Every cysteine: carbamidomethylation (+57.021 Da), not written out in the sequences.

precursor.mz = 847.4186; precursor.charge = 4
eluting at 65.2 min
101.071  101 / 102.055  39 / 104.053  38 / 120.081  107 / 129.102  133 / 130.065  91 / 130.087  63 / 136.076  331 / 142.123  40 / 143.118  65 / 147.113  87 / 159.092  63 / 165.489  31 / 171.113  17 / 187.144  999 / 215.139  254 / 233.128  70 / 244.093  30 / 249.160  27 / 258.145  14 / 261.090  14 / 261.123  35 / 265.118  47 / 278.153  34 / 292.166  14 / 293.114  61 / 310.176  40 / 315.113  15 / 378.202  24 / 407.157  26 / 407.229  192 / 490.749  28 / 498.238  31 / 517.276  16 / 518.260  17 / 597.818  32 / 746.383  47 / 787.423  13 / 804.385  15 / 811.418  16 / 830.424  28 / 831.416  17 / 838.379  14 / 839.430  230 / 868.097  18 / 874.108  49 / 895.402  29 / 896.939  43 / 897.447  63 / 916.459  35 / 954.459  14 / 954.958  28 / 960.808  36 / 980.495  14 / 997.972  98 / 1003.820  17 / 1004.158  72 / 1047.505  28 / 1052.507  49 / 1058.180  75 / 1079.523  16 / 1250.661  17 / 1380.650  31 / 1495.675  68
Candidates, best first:
  TLYENFQRGLAVSDN[+0.9840]GPCLGYRKPNQPYK 98%
Mods: deamidation on N15; Calculated monoisotopic mass: 3385.6514 Da; Backbone bonds with an ion: 15 of 28; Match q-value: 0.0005; Source protein: Long-chain-fatty-acid--CoA ligase 5 (Acsl5, Q8JZR0); Taxon: Mus musculus; Observed mass: 3385.645 Da
Interpreted peaks: 147.11 y1 +K; 310.18 y2 +Y; 407.23 y3 +P; 746.38 y6 +PNQ; 292.17 y7^3 +K; 1250.66 y10 +GYR; 839.43 y14^2; 896.94 y15^2 +N[+0.9840]; 954.46 y16^2 +D; 997.97 y17^2 +S; 1047.51 y18^2 +V; 960.81 y25^3; 1003.82 y26^3 +E; 1058.18 y27^3 +Y; 215.14 b2 +TL; 378.20 b3 +Y; 1052.51 b8; 129.10 y1-H2O; 130.09 y1-NH3; 517.28 y4-H2O; 518.26 y4-NH3; 187.14 a2; 143.12 internal-GL-CO; 171.11 internal-GL; 233.13 internal-PY-CO; 244.09 internal-EN; 258.15 internal-AVS; 261.12 internal-PY; 265.12 internal-YE-CO; 293.11 internal-YE; 315.11 internal-GPC; 407.16 internal-YEN; 101.07 Imm-Q; 102.06 Imm-E; 120.08 Imm-F; 136.08 Imm-Y; 897.45 y15^2 13C; 954.96 y16^2 13C

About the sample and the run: Material from Mus musculus was analysed. Sample details: fraction: SAX fraction pH 3. The proteins underwent trypsin digestion. Method used for fragmentation: HCD.